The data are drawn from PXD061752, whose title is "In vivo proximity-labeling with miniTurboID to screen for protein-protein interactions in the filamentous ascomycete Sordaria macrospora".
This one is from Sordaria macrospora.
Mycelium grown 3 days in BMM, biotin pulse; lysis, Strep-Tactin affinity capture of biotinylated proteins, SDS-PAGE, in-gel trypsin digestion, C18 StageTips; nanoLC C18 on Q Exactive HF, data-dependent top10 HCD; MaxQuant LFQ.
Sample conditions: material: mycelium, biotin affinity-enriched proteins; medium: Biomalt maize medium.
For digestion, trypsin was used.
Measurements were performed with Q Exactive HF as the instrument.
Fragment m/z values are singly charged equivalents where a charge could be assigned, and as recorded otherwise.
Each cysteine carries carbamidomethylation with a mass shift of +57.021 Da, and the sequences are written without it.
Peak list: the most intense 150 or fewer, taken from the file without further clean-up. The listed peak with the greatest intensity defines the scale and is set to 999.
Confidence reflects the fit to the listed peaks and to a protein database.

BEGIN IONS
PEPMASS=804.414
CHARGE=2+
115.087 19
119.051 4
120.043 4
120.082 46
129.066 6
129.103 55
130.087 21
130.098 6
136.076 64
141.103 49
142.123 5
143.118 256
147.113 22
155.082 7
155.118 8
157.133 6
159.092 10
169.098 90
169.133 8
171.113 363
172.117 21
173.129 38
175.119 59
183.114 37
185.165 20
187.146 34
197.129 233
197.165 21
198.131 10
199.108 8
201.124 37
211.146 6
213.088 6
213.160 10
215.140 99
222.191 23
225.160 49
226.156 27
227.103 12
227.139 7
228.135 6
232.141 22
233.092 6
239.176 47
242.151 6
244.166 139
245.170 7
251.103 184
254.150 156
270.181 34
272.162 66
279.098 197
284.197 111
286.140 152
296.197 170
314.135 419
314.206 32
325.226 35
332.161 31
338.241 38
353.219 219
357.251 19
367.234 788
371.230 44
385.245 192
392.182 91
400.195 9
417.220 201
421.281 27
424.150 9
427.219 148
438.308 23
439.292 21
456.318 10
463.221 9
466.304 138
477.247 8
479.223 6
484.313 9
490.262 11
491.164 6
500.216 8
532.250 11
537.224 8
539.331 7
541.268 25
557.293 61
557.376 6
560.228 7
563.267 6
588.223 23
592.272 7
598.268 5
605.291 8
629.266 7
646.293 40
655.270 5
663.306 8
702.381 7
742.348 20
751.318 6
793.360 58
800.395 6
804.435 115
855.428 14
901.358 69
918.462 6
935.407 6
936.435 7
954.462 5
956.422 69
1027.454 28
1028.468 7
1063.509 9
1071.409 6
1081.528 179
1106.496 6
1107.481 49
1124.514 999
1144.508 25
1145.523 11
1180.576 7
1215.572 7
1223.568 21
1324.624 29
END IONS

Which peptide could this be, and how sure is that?
AVITVPAYFNDNQR
Assignment confidence: high, 99%

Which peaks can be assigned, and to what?
y(1)	175.12
y(3)	417.22
y(4)	532.25
y(5)	646.29
y(6)	793.36
y(7)	956.42
y(8)	1027.45
y(9)	1124.51
y(11)	1324.62
b(2)	171.11
b(3)	284.20
b(4)	385.25
b(5)	484.31
y(3)-NH3	400.20
y(5)-NH3	629.27
y(9)-H2O	1106.50
y(9)-NH3	1107.48
b(4)-H2O	367.23
b(5)-H2O	466.30
a(2)	143.12
a(4)	357.25
a(5)	456.32
internal PA-CO	141.10
internal PA	169.10
internal VP-CO	169.13
internal TV-CO	173.13
internal TV-H2O	183.11
internal VI-CO	185.17
internal IT-CO	187.15
internal VP	197.13
internal TV	201.12
internal VI	213.16
internal IT	215.14
internal VIT-H2O	296.20
internal VIT	314.21
internal PAY	332.16
imm(F)	120.08
imm(Y)	136.08
b(2) isotope	172.12
internal VP isotope	198.13

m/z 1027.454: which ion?
Peak at m/z 1027.454, assigned y(8): the last 8 residues (AYFNDNQR), charge 1+.